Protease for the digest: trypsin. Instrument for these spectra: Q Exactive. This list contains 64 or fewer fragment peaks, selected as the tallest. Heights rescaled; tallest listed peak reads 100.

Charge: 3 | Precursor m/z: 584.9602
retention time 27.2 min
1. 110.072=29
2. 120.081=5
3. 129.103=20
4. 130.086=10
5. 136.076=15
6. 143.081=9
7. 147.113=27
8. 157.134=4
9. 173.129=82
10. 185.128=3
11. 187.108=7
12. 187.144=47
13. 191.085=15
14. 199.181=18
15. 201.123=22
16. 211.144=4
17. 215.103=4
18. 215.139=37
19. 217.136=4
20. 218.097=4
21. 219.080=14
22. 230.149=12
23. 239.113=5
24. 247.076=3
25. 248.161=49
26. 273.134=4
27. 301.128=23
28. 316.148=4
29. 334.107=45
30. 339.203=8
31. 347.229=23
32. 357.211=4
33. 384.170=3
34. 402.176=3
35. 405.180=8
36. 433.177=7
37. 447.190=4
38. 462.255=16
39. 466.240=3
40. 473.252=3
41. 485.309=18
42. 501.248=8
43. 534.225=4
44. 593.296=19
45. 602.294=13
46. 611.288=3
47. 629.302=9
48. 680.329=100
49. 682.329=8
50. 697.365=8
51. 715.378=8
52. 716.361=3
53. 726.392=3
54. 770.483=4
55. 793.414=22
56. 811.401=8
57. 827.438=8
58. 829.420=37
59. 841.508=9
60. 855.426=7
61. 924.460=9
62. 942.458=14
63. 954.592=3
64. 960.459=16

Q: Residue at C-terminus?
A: It is lysine (K).

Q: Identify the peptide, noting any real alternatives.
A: SIYHTLNMLSMDVTK, 99%

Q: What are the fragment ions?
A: y6 680.329, a2 173.129, y2 248.161, int(TL-CO) 187.144, int(SMD) 334.107, b7 829.420, int(TL) 215.139, H immonium 110.072, y1 147.113, int(YH) 301.128, y3 347.229, y7 793.414, b2 201.123, y1-H2O 129.103, y5 593.296, y4 462.255, b8 960.459, Y immonium 136.076, int(SM-CO) 191.085, b8-H2O 942.458, int(SM) 219.080, b5 602.294, y2-H2O 230.149, y1-NH3 130.086, y8 924.460, b4 501.248, b6-H2O 697.365, b6 715.378, int(DV-CO) 187.108, int(SMDV) 433.177, int(HT) 239.113, int(DV) 215.103, int(LSMD) 447.190, int(YH-CO) 273.134, int(DVT) 316.148, a4 473.252, int(YHT) 402.176, int(HTLN) 466.240, int(YHT-H2O) 384.170, int(MD) 247.076

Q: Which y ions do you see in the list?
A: y1, y2, y3, y4, y5, y6, y7 and y8.

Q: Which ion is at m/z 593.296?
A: The m/z 593.296 peak is y5, meaning the last 5 residues (MDVTK), charge 1+.

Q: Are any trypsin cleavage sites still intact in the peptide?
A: No missed cleavages.